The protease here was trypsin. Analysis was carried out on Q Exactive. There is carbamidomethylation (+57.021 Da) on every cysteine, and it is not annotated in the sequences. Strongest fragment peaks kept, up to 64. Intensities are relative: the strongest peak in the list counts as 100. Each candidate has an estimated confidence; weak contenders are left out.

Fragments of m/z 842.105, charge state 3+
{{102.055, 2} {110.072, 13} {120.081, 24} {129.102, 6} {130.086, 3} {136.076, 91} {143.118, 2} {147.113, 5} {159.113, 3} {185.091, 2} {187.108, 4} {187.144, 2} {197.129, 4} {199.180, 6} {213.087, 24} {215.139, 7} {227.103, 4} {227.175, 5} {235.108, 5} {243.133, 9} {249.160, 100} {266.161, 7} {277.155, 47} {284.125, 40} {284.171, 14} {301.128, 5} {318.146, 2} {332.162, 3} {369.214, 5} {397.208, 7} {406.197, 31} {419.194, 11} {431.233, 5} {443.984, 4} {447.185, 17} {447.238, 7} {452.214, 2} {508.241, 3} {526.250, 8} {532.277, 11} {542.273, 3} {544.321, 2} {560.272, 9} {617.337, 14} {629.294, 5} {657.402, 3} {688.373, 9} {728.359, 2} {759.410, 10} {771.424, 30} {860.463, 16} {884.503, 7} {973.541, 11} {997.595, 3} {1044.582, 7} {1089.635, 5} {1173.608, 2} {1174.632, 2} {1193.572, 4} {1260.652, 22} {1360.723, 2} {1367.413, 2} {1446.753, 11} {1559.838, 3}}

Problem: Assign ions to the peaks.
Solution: y1 +K = 147.113; y2 +H = 284.171; y3 +Y = 447.238; y5 +GI = 617.337; y6 +A = 688.373; y7 +A = 759.410; y8 +T = 860.463; y9 +L = 973.541; y10 +A = 1044.582; y11 +E = 1173.608; y12 +S = 1260.652; y14 +SV = 1446.753; y15 +L = 1559.838; b2 +YI = 277.155; b3 +E = 406.197; y1-18 = 129.102; y1-17 = 130.086; y2-18 = 266.161; y15-18(2+) = 771.424; a2 = 249.160; int SV-28 = 159.113; int PD-28 = 185.091; int SV = 187.108; int LT-28 = 187.144; int LT-18 = 197.129; int PD = 213.087; int LT = 215.139; int AY = 235.108; int IE = 243.133; int PDA = 284.125; int YH = 301.128; int LPDA = 397.208; int PDAY = 447.185; int PDAYL = 560.272; E immonium = 102.055; H immonium = 110.072; Y immonium = 136.076

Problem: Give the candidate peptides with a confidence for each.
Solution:
  YIELPDAYLSVSEALTAAGIYHK, 99%

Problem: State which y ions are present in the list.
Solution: y1, y2, y3, y5, y6, y7, y8, y9, y10, y11, y12, y14 and y15.

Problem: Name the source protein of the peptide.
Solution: CTP synthase (pyrG, A0A0B7GX09, Treponema phagedenis), residues 300 to 322.

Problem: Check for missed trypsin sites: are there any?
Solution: No.

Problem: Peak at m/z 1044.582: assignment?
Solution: m/z 1044.582 is assigned as y10, that is, the last 10 residues (ALTAAGIYHK), charge 1+.